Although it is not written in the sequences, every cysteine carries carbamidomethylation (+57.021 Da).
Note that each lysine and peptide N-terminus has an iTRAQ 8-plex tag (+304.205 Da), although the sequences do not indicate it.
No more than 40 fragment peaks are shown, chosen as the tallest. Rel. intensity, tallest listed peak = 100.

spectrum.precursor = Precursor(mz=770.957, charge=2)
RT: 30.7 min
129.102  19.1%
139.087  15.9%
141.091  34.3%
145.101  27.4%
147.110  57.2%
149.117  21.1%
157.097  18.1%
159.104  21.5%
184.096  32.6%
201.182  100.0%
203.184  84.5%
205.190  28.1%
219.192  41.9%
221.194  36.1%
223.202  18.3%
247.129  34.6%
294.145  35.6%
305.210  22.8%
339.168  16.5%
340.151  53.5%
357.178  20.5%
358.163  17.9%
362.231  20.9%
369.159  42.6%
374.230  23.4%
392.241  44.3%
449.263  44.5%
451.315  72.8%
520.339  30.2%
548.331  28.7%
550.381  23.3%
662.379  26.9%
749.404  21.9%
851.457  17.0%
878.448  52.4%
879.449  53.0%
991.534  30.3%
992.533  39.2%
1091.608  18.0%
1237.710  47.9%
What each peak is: y1 +K = 451.315, y2 +V = 550.381, b1 +S = 392.241, b2 +G = 449.263, b3 +V = 548.331, b4 +N = 662.379, b5 +S = 749.404, b6 +E = 878.448, b7 +L = 991.534, a3 = 520.339, cleaved tag = 305.210, b6 isotope = 879.449
ID: SGVNSELVK
Probability correct: 99%
Modified residues: only the fixed ones

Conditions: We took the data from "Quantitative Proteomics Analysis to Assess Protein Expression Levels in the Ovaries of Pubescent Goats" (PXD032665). Material from Capra hircus was analysed. The sample: strain: Anhui white goat; material: ovary; itraq mix: prepubertal and pubertal ovaries. Protein digestion was performed with trypsin. Analysis was carried out on Q Exactive HF.